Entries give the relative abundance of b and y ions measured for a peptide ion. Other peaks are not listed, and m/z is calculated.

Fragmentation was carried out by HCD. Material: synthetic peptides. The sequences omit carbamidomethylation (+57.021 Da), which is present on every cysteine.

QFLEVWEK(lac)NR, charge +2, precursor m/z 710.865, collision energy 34
	175.119 [21] (y1)
	276.134 [18] (b2)
	289.162 [7] (y2)
	389.218 [15] (b3)
	402.704 [2] (y5²⁺)
	489.278 [22] (y3)
	518.261 [4] (b4)
	618.321 [33] (y4)
	804.400 [100] (y5)
	903.468 [61] (y6)
	1032.511 [58] (y7)
	1145.595 [68] (y8)
	1292.663 [9] (y9)

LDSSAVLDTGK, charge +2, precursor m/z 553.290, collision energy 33
	147.113 [13] (y1)
	204.134 [19] (y2)
	229.118 [85] (b2)
	305.182 [69] (y3)
	316.150 [12] (b3)
	316.684 [1] (y6²⁺)
	352.203 [1] (y7²⁺)
	403.182 [2] (b4)
	420.209 [56] (y4)
	474.219 [5] (b5)
	533.293 [78] (y5)
	573.288 [7] (b6)
	632.361 [54] (y6)
	686.372 [2] (b7)
	703.398 [53] (y7)
	790.430 [35] (y8)
	801.399 [1] (b8)
	877.463 [100] (y9)
	992.490 [58] (y10)

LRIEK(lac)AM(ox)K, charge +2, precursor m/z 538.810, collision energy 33
	147.113 [73] (y1)
	270.192 [10] (b2)
	294.148 [25] (y2)
	356.721 [35] (b5²⁺)
	365.185 [11] (y3)
	383.277 [3] (b3)
	392.240 [17] (b6²⁺)
	482.268 [3] (y7²⁺)
	512.319 [40] (b4)
	565.301 [9] (y4)
	694.344 [3] (y5)
	712.435 [46] (b5)
	783.472 [100] (b6)
	807.428 [10] (y6)
	930.508 [32] (b7)

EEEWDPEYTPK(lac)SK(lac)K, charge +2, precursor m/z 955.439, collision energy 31
	147.113 [13] (y1)
	259.092 [44] (b2)
	347.229 [7] (y2)
	388.135 [67] (b3)
	434.261 [16] (y3)
	574.214 [4] (b4)
	611.322 [16] (y9²⁺)
	634.377 [5] (y4)
	689.241 [4] (b5)
	731.430 [84] (y5)
	832.477 [56] (y6)
	882.386 [3] (b13²⁺)
	995.541 [18] (y7)
	1124.583 [9] (y8)
	1179.448 [2] (b9)
	1221.636 [100] (y9)
	1336.663 [29] (y10)
	1522.742 [2] (y11)

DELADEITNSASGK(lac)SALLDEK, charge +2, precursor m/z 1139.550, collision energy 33
	147.113 [18] (y1)
	245.077 [100] (b2)
	276.155 [24] (y2)
	358.161 [61] (b3)
	391.182 [24] (y3)
	429.198 [34] (b4)
	504.266 [31] (y4)
	617.350 [15] (y5)
	673.268 [21] (b6)
	688.388 [15] (y6)
	775.420 [36] (y7)
	1119.589 [34] (y10)
	1492.749 [23] (y14)

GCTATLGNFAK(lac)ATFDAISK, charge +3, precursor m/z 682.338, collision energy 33
	147.113 [12] (y1)
	234.145 [47] (y2)
	267.150 [3] (y5²⁺)
	347.229 [17] (y3)
	418.266 [27] (y4)
	526.785 [6] (y9²⁺)
	533.293 [24] (y5)
	680.361 [36] (y6)
	775.340 [21] (b8)
	781.409 [67] (y7)
	852.446 [100] (y8)
	914.478 [5] (y17²⁺)
	1052.562 [56] (y9)
	1123.599 [28] (y10)
	1270.668 [8] (y11)
	1441.732 [5] (y13)

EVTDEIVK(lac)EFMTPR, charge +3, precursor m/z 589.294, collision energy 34
	175.119 [15] (y1)
	229.118 [12] (b2)
	272.172 [32] (y2)
	330.166 [27] (b3)
	373.219 [40] (y3)
	445.193 [12] (b4)
	490.747 [6] (y7²⁺)
	504.260 [53] (y4)
	558.277 [10] (b9²⁺)
	574.235 [22] (b5)
	651.328 [91] (y5)
	687.320 [20] (b6)
	769.382 [2] (y12²⁺)
	780.371 [100] (y6)
	786.388 [8] (b7)
	980.487 [57] (y7)
	986.504 [4] (b8)
	1079.555 [21] (y8)
	1192.639 [2] (y9)

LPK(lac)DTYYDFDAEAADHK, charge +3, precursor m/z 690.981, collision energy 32
	147.113 [41] (y1)
	211.144 [15] (b2)
	271.140 [9] (y5²⁺)
	284.172 [100] (y2)
	371.180 [22] (y7²⁺)
	399.199 [26] (y3)
	411.260 [33] (b3)
	428.693 [5] (y8²⁺)
	470.236 [33] (y4)
	477.234 [1] (b7²⁺)
	502.228 [10] (y9²⁺)
	526.287 [37] (b4)
	541.273 [62] (y5)
	559.741 [4] (y10²⁺)
	641.273 [7] (y11²⁺)
	670.315 [55] (y6)
	741.353 [78] (y7)
	790.398 [46] (b6)
	856.380 [79] (y8)
	953.461 [12] (b7)
	979.426 [7] (y16²⁺)
	1003.448 [13] (y9)
	1068.488 [66] (b8)
	1118.475 [22] (y10)
	1444.602 [4] (y12)

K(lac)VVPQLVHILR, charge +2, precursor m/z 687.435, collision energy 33
	175.119 [8] (y1)
	288.203 [3] (y2)
	300.192 [36] (b2)
	399.260 [15] (b3)
	401.287 [1] (y3)
	439.782 [2] (y7²⁺)
	488.309 [14] (y8²⁺)
	537.843 [6] (y9²⁺)
	538.346 [11] (y4)
	637.414 [5] (y5)
	750.498 [9] (y6)
	878.557 [3] (y7)
	975.610 [100] (y8)
	1074.678 [23] (y9)
	1173.747 [3] (y10)

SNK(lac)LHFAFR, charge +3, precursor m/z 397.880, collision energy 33
	175.119 [42] (y1)
	202.082 [7] (b2)
	258.145 [1] (b4²⁺)
	270.650 [1] (y4²⁺)
	322.187 [16] (y2)
	339.180 [49] (y5²⁺)
	393.224 [54] (y3)
	395.722 [4] (y6²⁺)
	402.198 [6] (b3)
	495.780 [4] (y7²⁺)
	515.282 [1] (b4)
	540.293 [100] (y4)
	677.352 [63] (y5)
	790.436 [24] (y6)
	990.552 [1] (y7)

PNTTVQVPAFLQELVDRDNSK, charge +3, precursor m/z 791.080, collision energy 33
	147.113 [23] (y1)
	212.103 [57] (b2)
	234.145 [6] (y2)
	313.151 [27] (b3)
	348.188 [10] (y3)
	414.198 [16] (b4)
	513.267 [9] (b5)
	619.316 [13] (y5)
	641.325 [18] (b6)
	734.343 [12] (y6)
	740.394 [8] (b7)
	816.423 [100] (y14²⁺)
	833.411 [11] (y7)
	865.957 [12] (y15²⁺)
	946.495 [18] (y8)
	1030.045 [9] (y18²⁺)
	1075.538 [24] (y9)
	1203.596 [29] (y10)
	1316.680 [14] (y11)
	1631.839 [76] (y14)

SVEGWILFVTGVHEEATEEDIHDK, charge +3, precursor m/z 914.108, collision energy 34
	147.113 [7] (y1)
	187.108 [100] (b2)
	262.140 [21] (y2)
	316.150 [16] (b3)
	373.172 [20] (b4)
	399.199 [79] (y3)
	512.283 [57] (y4)
	559.251 [23] (b5)
	627.310 [21] (y5)
	672.335 [13] (b6)
	726.815 [36] (y12²⁺)
	756.352 [17] (y6)
	776.350 [9] (y13²⁺)
	785.419 [3] (b7)
	804.860 [25] (y14²⁺)
	855.384 [43] (y15²⁺)
	885.395 [17] (y7)
	904.919 [40] (y16²⁺)
	978.453 [58] (y17²⁺)
	986.443 [22] (y8)
	1034.995 [86] (y18²⁺)
	1057.480 [30] (y9)
	1091.537 [55] (y19²⁺)
	1184.576 [9] (y20²⁺)
	1186.522 [32] (y10)
	1213.087 [12] (y21²⁺)
	1277.608 [9] (y22²⁺)
	1315.565 [44] (y11)
	1452.624 [75] (y12)
	1551.692 [9] (y13)
	1608.714 [26] (y14)
	1709.761 [29] (y15)
	1808.830 [13] (y16)
	1955.898 [6] (y17)

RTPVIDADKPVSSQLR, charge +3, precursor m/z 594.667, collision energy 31
	175.119 [43] (y1)
	288.203 [2] (y2)
	341.698 [1] (b6²⁺)
	393.727 [25] (y7²⁺)
	416.262 [1] (y3)
	454.277 [11] (b4)
	457.775 [7] (y8²⁺)
	503.294 [7] (y4)
	547.304 [3] (b10²⁺)
	550.807 [3] (y10²⁺)
	567.361 [16] (b5)
	590.326 [37] (y5)
	596.838 [1] (b11²⁺)
	608.320 [4] (y11²⁺)
	640.354 [3] (b12²⁺)
	682.388 [30] (b6)
	683.870 [2] (b13²⁺)
	689.394 [15] (y6)
	747.899 [2] (b14²⁺)
	753.425 [16] (b7)
	786.447 [100] (y7)
	868.452 [37] (b8)
	914.542 [1] (y8)
	996.547 [10] (b9)
	1029.569 [1] (y9)
	1215.633 [3] (y11)

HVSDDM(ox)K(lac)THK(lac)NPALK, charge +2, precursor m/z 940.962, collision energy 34
	147.113 [11] (y1)
	237.135 [100] (b2)
	260.197 [15] (y2)
	324.167 [5] (b3)
	331.234 [4] (y3)
	428.287 [58] (y4)
	439.194 [8] (b4)
	542.330 [19] (y5)
	554.221 [17] (b5)
	670.301 [5] (b10²⁺)
	727.322 [22] (b11²⁺)
	742.446 [14] (y6)
	775.849 [10] (b12²⁺)
	779.383 [16] (y12²⁺)
	811.367 [13] (b13²⁺)
	822.898 [10] (y13²⁺)
	867.909 [6] (b14²⁺)
	872.433 [5] (y14²⁺)
	879.505 [14] (y7)
	980.552 [8] (y8)
	1002.420 [5] (b8)
	1180.668 [5] (y9)
	1339.595 [4] (b10)
	1453.638 [7] (b11)
	1644.790 [11] (y13)